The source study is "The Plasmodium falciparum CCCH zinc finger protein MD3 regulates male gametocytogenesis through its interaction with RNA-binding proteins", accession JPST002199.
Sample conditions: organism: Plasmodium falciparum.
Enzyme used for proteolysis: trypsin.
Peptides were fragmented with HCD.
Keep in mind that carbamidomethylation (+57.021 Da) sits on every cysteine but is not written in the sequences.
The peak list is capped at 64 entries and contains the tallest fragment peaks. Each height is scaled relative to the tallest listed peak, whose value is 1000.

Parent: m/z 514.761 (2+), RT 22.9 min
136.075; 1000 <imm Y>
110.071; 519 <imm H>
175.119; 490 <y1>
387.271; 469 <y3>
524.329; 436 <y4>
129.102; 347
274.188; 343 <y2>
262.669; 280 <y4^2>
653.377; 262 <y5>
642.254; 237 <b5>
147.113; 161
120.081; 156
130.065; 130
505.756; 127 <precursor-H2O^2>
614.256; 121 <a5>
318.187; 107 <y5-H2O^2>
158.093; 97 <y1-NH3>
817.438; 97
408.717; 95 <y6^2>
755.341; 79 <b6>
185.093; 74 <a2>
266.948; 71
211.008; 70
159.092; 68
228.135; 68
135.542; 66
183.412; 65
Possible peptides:
1. (-17.03)-QTYEHIVR (prob. 99%)
Modifications: cyclisation to pyroglutamate on the N-terminus
Elemental formula: C46H69N13O14
Theoretical neutral mass: 1027.5087 Da
Bond coverage: 6 of 7
Measured neutral mass: 1027.507 Da